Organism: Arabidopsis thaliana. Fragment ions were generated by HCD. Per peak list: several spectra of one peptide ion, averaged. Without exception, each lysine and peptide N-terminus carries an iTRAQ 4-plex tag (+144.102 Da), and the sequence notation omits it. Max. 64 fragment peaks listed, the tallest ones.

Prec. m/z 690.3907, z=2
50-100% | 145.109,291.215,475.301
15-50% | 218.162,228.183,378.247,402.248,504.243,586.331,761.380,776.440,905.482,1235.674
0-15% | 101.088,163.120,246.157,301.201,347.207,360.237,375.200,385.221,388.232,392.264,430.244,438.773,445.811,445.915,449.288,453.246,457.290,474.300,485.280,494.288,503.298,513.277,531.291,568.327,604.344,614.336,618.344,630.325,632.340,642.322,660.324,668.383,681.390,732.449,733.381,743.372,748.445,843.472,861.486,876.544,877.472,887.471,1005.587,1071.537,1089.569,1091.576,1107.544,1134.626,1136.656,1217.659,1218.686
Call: TEEKEPSK 99%
PTMs: only the fixed ones | Calculated mass: 1378.7669 Da | Explained intensity: 70% | Order not fixed by the main ion series: none
Labelled peaks:
- intact tag, 145.109
- a(1), 218.162
- b(1), 246.157
- y(1), 291.215
- a(2), 347.207
- y(2)-18, 360.237
- b(2), 375.200
- y(2), 378.247
- EK internal, 402.248
- y(5)(2+), 438.773
- b(5)(2+), 453.246
- y(3)-18, 457.290
- y(3), 475.301
- y(6)-18(2+), 494.288
- y(6)(2+), 503.298
- b(3), 504.243
- EEK-18 internal, 513.277
- EEK internal, 531.291
- y(4)-18, 586.331
- y(4), 604.344
- EEKE internal, 660.324
- prec-18(2+), 681.390
- a(4), 748.445
- b(4), 776.440
- y(5), 876.544
- b(5)-18, 887.471
- b(5), 905.482
- y(6), 1005.587
- b(7), 1089.569
- y(7), 1134.626